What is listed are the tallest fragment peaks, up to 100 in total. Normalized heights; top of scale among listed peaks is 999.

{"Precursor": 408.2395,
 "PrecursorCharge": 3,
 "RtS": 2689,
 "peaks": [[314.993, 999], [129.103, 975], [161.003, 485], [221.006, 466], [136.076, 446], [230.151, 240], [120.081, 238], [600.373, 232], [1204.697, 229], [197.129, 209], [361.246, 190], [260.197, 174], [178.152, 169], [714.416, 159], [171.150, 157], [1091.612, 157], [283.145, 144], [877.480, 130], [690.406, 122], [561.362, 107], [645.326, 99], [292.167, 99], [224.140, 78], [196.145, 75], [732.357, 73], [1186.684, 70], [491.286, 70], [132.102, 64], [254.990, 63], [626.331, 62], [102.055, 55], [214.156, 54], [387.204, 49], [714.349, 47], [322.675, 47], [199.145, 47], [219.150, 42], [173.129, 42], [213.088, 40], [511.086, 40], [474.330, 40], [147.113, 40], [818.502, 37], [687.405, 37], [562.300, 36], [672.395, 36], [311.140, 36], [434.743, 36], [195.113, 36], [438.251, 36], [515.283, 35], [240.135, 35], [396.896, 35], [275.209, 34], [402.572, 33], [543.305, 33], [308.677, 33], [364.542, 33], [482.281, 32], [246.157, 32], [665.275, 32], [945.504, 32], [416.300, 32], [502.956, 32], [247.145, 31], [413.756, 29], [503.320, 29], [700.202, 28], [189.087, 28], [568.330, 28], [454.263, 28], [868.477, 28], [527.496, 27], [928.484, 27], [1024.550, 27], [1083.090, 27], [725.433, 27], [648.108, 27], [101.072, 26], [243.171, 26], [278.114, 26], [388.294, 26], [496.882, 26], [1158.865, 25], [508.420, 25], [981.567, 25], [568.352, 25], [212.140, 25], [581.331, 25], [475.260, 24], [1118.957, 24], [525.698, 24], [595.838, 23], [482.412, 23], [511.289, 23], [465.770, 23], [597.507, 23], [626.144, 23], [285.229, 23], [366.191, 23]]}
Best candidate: QLYKESLTKL - 99%
Formula: C56H95N13O17; Intensity explained: 23%; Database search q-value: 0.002; Order not shown by the fragments: Q1-L2
Assigned peaks: 132.102 [y(1)]; 260.197 [y(2)]; 361.246 [y(3)]; 474.330 [y(4)]; 561.362 [y(5)]; 690.406 [y(6)]; 818.502 [y(7)]; 981.567 [y(8)]; 491.286 [y(8)++]; 1091.612 [b(9)]; 243.171 [y(2)-NH3]; 672.395 [y(6)-H2O]; 482.281 [y(8)-H2O++]; 224.140 [b(2)-H2O]; 387.204 [b(3)-H2O]; 645.326 [b(5)-NH3]; 322.675 [b(5)-H2O++]; 732.357 [b(6)-NH3]; 366.191 [b(6)-H2O++]; 945.504 [b(8)-H2O]; 101.072 [a(1)]; 214.156 [a(2)]; 102.055 [immonium E]; 136.076 [immonium Y]

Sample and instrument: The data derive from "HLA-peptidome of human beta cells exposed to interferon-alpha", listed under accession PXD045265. Species of origin: Homo sapiens. HLA-I immunoprecipitation with W6/32 antibody, peptides eluted in 10% acetic acid, fractionated by RP-HPLC (odd/even pools), analysed on Ultimate 3000 RSLCnano with Fusion Lumos, C18 column, DDA, label-free. Sample details: strain: ECN90 beta-cell line; material: pancreatic beta cells; treatment: interferon-alpha; fraction: even HPLC fractions pool. Digestion enzyme: none used.